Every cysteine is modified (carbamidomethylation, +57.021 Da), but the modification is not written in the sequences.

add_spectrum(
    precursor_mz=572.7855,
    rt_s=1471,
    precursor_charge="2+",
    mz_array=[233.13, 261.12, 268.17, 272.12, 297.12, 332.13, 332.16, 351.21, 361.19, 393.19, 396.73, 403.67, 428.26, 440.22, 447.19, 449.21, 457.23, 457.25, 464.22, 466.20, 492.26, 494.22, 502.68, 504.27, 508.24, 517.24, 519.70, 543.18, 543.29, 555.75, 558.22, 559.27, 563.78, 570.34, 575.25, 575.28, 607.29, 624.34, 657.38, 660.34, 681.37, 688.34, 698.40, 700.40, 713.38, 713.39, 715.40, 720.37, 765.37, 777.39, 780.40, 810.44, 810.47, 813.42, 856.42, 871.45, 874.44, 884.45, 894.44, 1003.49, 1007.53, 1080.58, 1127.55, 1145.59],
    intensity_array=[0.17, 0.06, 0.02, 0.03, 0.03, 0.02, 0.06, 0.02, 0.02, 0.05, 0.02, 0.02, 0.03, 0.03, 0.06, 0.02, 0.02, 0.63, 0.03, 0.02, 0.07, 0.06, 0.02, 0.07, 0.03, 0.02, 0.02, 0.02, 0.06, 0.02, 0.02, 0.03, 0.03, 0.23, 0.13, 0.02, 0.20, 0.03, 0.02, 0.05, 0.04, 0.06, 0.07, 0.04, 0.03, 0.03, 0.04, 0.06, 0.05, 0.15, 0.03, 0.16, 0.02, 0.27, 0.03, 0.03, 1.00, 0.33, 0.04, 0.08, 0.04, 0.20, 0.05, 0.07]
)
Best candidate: M[+15.9949]LADQIPNAR (fairly high)
PTMs: oxidation on M1
Calculated monoisotopic mass: 1143.5706 Da
Mass error: -12.4 ppm
Share of listed intensity explained: 42%
Bond coverage: 5 of 9
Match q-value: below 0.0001
Protein match: ADP-heptose--LPS heptosyltransferase (CCNA_00390, A0A0H3C4G4)
Location: 28-37
Organism: Caulobacter vibrioides
Observed mass: 1143.556 Da
Peak labels:
233.13,a2
261.12,b2
268.17,b3-64
332.16,b3
440.22,y4-17
447.19,b4
457.25,y4
558.22,b5-17
563.78,precursor-18^2
570.34,y5
575.25,b5
624.34,b6-64
660.34,a6
681.37,y6-17
688.34,b6
698.40,y6
813.42,y7
884.45,y8
Likely also present: AAEPGLDVM[+15.9949]AR (2+, m/z 573.29): b3 272.12, y3 393.19, y4 492.26, y5 607.29, y6 720.37, y7 777.39, y8 874.44, y9 1003.49

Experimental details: Source organism: Caulobacter vibrioides NA1000. Sample details: strain: NA1000; material: whole cells. Cleaved with trypsin. Instrument for these spectra: timsTOF Pro.